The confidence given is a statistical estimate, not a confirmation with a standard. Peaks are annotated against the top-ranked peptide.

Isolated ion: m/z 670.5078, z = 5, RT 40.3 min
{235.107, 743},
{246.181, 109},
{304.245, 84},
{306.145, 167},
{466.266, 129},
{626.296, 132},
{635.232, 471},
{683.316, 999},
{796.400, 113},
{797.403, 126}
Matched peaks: y2 +VK 246.181 | y4 +GY 466.266 | y5 +C(cam) 626.296 | y6 +G 683.316 | y7 +L 796.400 | internal SF 235.107 | internal SFA 306.145
Candidates, best first:
1. KSFASSGGPMIGHYTQMVWGETEALGC(cam)GYVK (low)

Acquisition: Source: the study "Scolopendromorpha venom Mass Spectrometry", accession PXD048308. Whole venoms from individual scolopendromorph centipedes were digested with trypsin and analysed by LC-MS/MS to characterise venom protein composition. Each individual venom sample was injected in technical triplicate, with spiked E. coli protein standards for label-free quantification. The proteins underwent trypsin digestion. Tandem mass spectra were obtained on Q Exactive HF.